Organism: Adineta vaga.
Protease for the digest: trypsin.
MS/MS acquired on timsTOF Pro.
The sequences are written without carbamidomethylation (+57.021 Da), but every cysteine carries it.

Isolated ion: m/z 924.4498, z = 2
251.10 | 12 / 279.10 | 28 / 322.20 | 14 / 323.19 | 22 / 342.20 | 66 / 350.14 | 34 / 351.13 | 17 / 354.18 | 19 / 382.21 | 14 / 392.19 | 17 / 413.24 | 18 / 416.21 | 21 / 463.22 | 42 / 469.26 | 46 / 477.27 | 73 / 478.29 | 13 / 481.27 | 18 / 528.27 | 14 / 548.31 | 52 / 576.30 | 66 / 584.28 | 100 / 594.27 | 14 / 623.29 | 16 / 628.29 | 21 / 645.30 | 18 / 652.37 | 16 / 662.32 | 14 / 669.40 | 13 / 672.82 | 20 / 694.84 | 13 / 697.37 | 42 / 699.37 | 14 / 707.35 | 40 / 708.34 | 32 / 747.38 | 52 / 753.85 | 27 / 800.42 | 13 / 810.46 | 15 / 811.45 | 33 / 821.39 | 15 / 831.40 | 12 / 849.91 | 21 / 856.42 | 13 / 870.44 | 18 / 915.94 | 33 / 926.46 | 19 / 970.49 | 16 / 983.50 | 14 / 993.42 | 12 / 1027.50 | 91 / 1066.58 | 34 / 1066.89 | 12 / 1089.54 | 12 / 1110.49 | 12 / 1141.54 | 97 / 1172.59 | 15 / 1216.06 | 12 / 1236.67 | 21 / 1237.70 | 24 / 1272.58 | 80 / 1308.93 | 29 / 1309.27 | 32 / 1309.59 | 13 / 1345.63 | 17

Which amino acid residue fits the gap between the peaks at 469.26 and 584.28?
The gap amounts to 115.02; the matching residue is aspartate (D) at residue mass 115.03.

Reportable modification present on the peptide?
None to report.

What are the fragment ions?
y3 +FFR (469.26) | y4 +D (584.28) | y5 +L (697.37) | y6 +I (810.46) | y7 +C (970.49) | y8 +G (1027.50) | y9 +N (1141.54) | y10 +M (1272.58) | y12++ +YA (753.85) | b3 +LLD (342.20) | b5 +YA (576.30) | b6 +M (707.35) | b7 +N (821.39) | y10-NH3++ (628.29) | a5 (548.31) | prec-NH3++ (915.94) | internal DY (279.10) | internal DYA (350.14) | internal LDY (392.19) | internal LDYA (463.22)

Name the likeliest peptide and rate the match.
LLDYAMNGCILDFFR (confidence 0.90) / ILDYAMNGCILDFFR (confidence 0.10)
These differ only by I and L, which have the same mass.

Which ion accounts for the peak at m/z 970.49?
Identity of m/z 970.49: y7 - the last 7 residues (CILDFFR), charge 1+.

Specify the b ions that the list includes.
b3, b5, b6 and b7.